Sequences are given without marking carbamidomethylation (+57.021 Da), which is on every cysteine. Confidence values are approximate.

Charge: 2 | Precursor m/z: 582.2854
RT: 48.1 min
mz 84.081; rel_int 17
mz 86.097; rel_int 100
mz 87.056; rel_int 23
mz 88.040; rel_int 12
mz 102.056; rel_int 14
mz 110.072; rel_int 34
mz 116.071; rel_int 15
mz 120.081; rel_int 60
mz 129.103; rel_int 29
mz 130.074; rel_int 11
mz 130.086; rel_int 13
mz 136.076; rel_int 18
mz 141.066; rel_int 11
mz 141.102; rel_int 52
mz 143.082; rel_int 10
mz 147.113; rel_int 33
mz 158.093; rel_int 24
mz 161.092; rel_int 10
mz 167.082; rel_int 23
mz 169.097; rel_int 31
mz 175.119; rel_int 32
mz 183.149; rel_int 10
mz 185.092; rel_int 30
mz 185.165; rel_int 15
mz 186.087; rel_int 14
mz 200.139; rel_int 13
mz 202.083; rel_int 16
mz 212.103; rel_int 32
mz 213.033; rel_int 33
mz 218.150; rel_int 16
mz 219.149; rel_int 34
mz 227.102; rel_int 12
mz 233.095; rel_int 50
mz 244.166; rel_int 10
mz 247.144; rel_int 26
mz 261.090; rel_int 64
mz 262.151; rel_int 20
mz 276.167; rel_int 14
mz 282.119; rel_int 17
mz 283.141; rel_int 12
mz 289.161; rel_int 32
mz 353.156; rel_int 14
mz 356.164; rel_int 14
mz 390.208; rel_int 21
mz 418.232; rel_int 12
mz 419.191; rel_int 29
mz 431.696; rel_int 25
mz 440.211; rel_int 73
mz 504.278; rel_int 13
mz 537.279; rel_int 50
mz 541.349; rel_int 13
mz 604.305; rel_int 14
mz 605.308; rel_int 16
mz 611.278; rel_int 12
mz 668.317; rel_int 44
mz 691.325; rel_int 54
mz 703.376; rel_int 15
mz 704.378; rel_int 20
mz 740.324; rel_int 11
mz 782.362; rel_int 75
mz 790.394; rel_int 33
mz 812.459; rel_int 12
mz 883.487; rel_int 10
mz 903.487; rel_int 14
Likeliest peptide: EMIVGSEAEAK
Reliability: very strong
Mods: none
Formula: C48H82N12O19S
Monoisotopic mass: 1162.5540 Da
Explained intensity: 29%
Bond coverage: 6 of 10
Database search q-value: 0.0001
What each peak is: y_1+ = 147.113 | y_2+ = 218.150 | y_4+ = 418.232 | y_7+ = 691.325 | y_8+ = 790.394 | y_9+ = 903.487 | b_2+ = 261.090 | y_1-H2O+ = 129.103 | y_1-NH3+ = 130.086 | y_2-H2O+ = 200.139 | b_3-H2O+ = 356.164 | a_1+ = 102.056 | a_2+ = 233.095 | K-NH3 immonium = 84.081 | L/I immonium = 86.097
Probably mixed in: SGHAVGDIPGVR (2+, m/z 582.81): y_1+ = 175.119 | b_3+ = 282.119 | b_4+ = 353.156 | y_5+ = 541.349 | y_8+ = 812.459

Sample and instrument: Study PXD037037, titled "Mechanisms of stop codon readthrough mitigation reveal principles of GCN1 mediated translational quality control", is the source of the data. Organisms in this study: Caenorhabditis elegans and Homo sapiens. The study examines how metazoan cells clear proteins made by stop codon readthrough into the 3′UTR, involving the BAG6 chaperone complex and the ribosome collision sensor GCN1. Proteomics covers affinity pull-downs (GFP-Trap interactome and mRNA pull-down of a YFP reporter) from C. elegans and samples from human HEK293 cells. Proteins were subjected to digestion with trypsin. Fragment spectra were generated by HCD and measured on Q Exactive HF.